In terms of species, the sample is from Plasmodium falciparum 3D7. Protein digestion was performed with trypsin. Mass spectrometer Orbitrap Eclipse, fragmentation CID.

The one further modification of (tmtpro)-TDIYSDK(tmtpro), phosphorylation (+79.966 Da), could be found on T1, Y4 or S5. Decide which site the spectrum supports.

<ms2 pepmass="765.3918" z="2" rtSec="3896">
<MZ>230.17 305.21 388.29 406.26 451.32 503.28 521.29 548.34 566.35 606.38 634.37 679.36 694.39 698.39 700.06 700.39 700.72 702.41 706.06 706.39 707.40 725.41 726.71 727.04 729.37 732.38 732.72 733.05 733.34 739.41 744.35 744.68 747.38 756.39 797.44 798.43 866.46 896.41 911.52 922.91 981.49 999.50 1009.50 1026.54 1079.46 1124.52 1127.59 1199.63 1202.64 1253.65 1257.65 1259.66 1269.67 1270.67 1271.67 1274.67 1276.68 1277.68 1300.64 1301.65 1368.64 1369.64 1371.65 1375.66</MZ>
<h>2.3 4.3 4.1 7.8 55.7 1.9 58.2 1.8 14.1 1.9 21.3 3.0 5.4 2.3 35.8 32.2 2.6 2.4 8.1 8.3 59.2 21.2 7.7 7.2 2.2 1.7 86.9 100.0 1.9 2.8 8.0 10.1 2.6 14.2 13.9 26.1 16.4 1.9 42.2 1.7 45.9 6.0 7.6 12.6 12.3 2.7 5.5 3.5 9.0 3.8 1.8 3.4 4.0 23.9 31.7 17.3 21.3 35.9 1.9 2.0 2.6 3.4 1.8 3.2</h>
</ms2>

Fits S5, not Y4: y3 at 733.34 and b4 at 797.44. Putting the modification on S5 matches b2 at 521.29, b3 at 634.37 and b4 at 797.44; putting it on T1 does not. S5 is the site: (tmtpro)-TDIYS(ph)DK(tmtpro).

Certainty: 99%
Fragment matches: whole tag 305.21, b1 406.26, y1 451.32, b2-H2O 503.28, b2 521.29, y2-H2O 548.34, y2 566.35, a3 606.38, b3 634.37, y3 733.34, prec-H2O 2+ 756.39, b4 797.44, y4-H3PO4 798.43, b5-H3PO4 866.46, y4 896.41, y5-H3PO4 911.52, b6-H3PO4 981.49, y5 1009.50, y6-H3PO4 1026.54, b6 1079.46, y6 1124.52